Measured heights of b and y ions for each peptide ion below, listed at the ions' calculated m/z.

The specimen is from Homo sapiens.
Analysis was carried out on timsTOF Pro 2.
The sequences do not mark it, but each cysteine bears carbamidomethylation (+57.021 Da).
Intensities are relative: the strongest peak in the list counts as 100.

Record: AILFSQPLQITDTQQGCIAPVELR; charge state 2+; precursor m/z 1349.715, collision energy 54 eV
[298.213,100%] b3,
[417.246,79%] y3,
[532.313,27%] b5,
[613.367,60%] y5,
[660.372,26%] b6,
[684.404,44%] y6,
[797.488,34%] y7,
[870.508,59%] b8,
[998.567,14%] b9,
[1014.540,30%] y9,
[1111.651,41%] b10,
[1142.599,47%] y10,
[1270.657,34%] y11,
[1327.726,38%] b12,
[1587.780,7%] y14,
[1684.891,43%] b15

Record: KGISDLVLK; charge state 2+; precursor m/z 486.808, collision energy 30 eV
[260.197,46%] y2,
[299.208,18%] b3,
[359.265,35%] y3,
[386.240,29%] b4,
[472.349,21%] y4,
[501.267,72%] b5,
[587.376,65%] y5,
[614.351,100%] b6,
[674.408,94%] y6,
[713.419,60%] b7,
[787.492,36%] y7,
[826.503,49%] b8,
[844.514,88%] y8

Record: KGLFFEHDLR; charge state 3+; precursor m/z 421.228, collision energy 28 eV
[270.648,20%] y4 2+,
[288.203,38%] y2,
[335.169,30%] y5 2+,
[403.230,34%] y3,
[408.704,26%] y6 2+,
[446.276,7%] b4,
[482.238,26%] y7 2+,
[538.780,20%] y8 2+,
[540.289,81%] y4,
[567.291,46%] y9 2+,
[593.345,13%] b5,
[669.331,100%] y5,
[722.387,14%] b6,
[816.400,26%] y6,
[963.468,24%] y7,
[974.473,10%] b8

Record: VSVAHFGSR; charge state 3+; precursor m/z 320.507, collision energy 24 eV
[302.154,53%] y5 2+,
[319.172,29%] y3,
[337.672,56%] y6 2+,
[466.241,100%] y4,
[494.272,46%] b5,
[603.300,47%] y5,
[674.337,76%] y6

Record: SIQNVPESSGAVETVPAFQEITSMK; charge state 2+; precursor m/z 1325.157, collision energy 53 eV
[443.225,100%] b4,
[542.293,57%] b5,
[708.360,33%] y6,
[1054.524,60%] y9,
[1070.511,47%] b11,
[1151.577,38%] y10,
[1250.645,50%] y11,
[1351.693,73%] y12

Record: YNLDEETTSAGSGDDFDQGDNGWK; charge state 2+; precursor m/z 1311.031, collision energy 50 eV
[391.198,100%] b3,
[635.267,30%] b5,
[676.305,25%] y6,
[764.310,43%] b6,
[804.363,53%] y7,
[865.357,63%] b7,
[919.390,94%] y8,
[1053.437,61%] b9,
[1066.459,54%] y9,
[1124.474,29%] b10,
[1181.486,18%] y10,
[1181.496,7%] b11,
[1497.588,40%] y14

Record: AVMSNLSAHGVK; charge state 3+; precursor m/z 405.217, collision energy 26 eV
[303.203,36%] y3,
[413.233,33%] y8 2+,
[440.262,34%] y4,
[456.749,48%] y9 2+,
[511.299,30%] y5,
[522.269,34%] y10 2+,
[598.331,87%] y6,
[616.312,10%] b6,
[711.415,100%] y7,
[825.458,50%] y8,
[912.490,27%] y9,
[1043.530,4%] y10

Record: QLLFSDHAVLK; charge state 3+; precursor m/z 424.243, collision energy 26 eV
[385.214,64%] y7 2+,
[430.302,53%] y4,
[458.748,100%] y8 2+,
[567.361,55%] y5,
[769.420,34%] y7,
[912.457,39%] b8,
[916.489,78%] y8

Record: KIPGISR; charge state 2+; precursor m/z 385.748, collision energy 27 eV
[262.151,21%] y2,
[375.235,19%] y3,
[432.257,43%] y4,
[529.309,100%] y5,
[642.393,22%] y6

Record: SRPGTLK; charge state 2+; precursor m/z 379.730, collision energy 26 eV
[260.197,45%] y2,
[361.245,65%] y3,
[398.215,44%] b4,
[418.266,49%] y4,
[499.262,100%] b5

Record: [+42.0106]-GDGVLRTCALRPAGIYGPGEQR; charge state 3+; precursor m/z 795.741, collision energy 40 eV
[371.156,52%] b4,
[524.265,30%] y10 2+,
[543.274,34%] b10 2+,
[586.294,55%] y5,
[643.316,55%] y6,
[705.370,58%] b13 2+,
[741.389,68%] b7,
[790.422,63%] b15 2+,
[806.379,100%] y7,
[822.917,75%] y15 2+,
[873.441,51%] y16 2+,
[919.463,75%] y8,
[951.492,40%] y17 2+,
[976.485,59%] y9,
[977.502,46%] b19 2+,
[1042.023,18%] b20 2+

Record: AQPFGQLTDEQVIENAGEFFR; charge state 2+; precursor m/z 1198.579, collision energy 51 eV
[469.256,50%] y3,
[501.246,66%] b5,
[629.304,41%] b6,
[655.320,72%] y5,
[726.357,68%] y6,
[742.388,80%] b7,
[840.400,100%] y7,
[843.436,60%] b8,
[958.463,77%] b9,
[969.442,67%] y8,
[1082.526,54%] y9,
[1087.505,51%] b10,
[1181.595,52%] y10,
[1309.654,44%] y11,
[1553.723,24%] y13